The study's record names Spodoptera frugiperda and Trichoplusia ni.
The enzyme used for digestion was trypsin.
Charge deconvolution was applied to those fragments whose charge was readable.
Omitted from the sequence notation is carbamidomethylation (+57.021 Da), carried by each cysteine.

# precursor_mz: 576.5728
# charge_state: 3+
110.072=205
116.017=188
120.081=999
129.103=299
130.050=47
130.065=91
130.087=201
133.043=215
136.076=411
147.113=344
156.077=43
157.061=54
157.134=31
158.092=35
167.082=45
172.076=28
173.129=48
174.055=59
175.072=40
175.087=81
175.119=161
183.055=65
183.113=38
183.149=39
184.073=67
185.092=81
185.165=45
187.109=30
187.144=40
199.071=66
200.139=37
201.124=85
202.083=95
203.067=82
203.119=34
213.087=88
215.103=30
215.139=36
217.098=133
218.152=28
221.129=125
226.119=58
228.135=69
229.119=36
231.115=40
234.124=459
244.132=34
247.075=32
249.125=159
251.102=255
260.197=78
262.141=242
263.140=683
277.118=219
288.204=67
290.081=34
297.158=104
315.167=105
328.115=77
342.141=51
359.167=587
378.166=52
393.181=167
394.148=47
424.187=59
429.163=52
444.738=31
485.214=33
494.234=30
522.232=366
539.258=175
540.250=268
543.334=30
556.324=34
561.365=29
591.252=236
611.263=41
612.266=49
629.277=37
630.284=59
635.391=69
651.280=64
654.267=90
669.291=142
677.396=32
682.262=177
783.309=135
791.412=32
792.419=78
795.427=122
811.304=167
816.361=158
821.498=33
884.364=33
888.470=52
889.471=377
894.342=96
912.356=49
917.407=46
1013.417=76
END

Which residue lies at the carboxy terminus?
The residue is lysine (K).

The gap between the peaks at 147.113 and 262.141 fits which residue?
Between the peaks lies a gap of 115.028, matching aspartate (D), for which the residue mass is 115.027.

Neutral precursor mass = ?
First m/z − 1.00728, then × 3: 1726.697 Da.

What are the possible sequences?
RSDYCETFEFMDK
Confidence: confident, 99%
Also possible: none close

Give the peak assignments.
| m/z | ion |
|---|---|
| 120.08 | immonium F |
| 129.10 | y1-18 |
| 130.09 | y1-17 |
| 133.04 | immonium C(cam) |
| 136.08 | immonium Y |
| 147.11 | y1 |
| 244.13 | y2-18 |
| 262.14 | y2 |
| 342.14 | b3-17 |
| 359.17 | b3 |
| 378.17 | internal ETF |
| 393.18 | y3 |
| 424.19 | internal FEF |
| 494.23 | a4 |
| 522.23 | b4 |
| 540.25 | y4 |
| 651.28 | y5-18 |
| 654.27 | a5 |
| 669.29 | y5 |
| 682.26 | b5 |
| 783.31 | a6 |
| 811.30 | b6 |
| 816.36 | y6 |
| 884.36 | a7 |
| 894.34 | b7-18 |
| 912.36 | b7 |
| 917.41 | y7 |

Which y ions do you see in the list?
y1, y2, y3, y4, y5, y6 and y7.

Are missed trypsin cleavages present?
The enzyme failed to cut after R1, giving a count of 1.

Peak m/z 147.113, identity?
The ion observed at m/z 147.113 is y1. It represents the last residue (K), charge 1+.